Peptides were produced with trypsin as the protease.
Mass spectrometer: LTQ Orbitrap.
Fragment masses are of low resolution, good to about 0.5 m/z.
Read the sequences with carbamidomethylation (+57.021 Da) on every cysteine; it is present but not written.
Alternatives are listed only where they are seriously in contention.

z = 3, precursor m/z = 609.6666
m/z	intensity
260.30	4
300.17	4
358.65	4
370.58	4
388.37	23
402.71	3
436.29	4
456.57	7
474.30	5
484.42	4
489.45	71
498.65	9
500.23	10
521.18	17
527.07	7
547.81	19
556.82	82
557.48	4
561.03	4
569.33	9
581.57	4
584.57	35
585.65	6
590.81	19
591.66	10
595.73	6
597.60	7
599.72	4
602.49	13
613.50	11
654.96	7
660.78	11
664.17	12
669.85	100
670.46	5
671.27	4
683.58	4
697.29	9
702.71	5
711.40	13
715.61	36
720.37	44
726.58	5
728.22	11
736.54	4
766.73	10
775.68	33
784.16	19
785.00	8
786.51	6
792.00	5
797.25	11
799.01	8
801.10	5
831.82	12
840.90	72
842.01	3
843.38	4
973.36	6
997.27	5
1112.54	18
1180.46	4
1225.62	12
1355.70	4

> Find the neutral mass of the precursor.
1825.978 Da, where the mass equals 3 times (m/z − 1.00728).

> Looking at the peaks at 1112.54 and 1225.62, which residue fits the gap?
The match is leucine or isoleucine (L/I): gap 113.08, residue mass 113.08.

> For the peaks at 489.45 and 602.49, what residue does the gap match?
They sit 113.04 apart, and that matches leucine or isoleucine (L/I) (residue mass 113.08).

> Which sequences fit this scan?
DDLRLPSDEALLTQIK (99%)

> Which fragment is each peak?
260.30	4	y2
300.17	4	?
358.65	4	?
370.58	4	?
388.37	23	y3
402.71	3	?
436.29	4	?
456.57	7	?
474.30	5	?
484.42	4	?
489.45	71	y4
498.65	9	?
500.23	10	b4
521.18	17	b9²⁺
527.07	7	?
547.81	19	b10-H2O²⁺
556.82	82	b10²⁺
557.48	4	?
561.03	4	?
569.33	9	?
581.57	4	?
584.57	35	?
585.65	6	?
590.81	19	?
591.66	10	?
595.73	6	?
597.60	7	?
599.72	4	?
602.49	13	y5
613.50	11	b5 or b11²⁺
654.96	7	?
660.78	11	?
664.17	12	?
669.85	100	b12²⁺
670.46	5	?
671.27	4	?
683.58	4	?
697.29	9	?
702.71	5	?
711.40	13	b13-H2O²⁺
715.61	36	y6
720.37	44	b13²⁺
726.58	5	?
728.22	11	?
736.54	4	?
766.73	10	?
775.68	33	b14-H2O²⁺
784.16	19	?
785.00	8	?
786.51	6	y7
792.00	5	?
797.25	11	?
799.01	8	y14²⁺
801.10	5	?
831.82	12	?
840.90	72	b15²⁺
842.01	3	?
843.38	4	?
973.36	6	?
997.27	5	?
1112.54	18	b10
1180.46	4	?
1225.62	12	b11
1355.70	4	?

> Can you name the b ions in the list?
b4, b9, b10, b11, b12, b13 and b15.

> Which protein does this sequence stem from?
Translation initiation factor 5A C-terminal domain-containing protein (OsJ_12660, B9F5T2), residues 443 to 458; number of other genes with the same peptide: 2.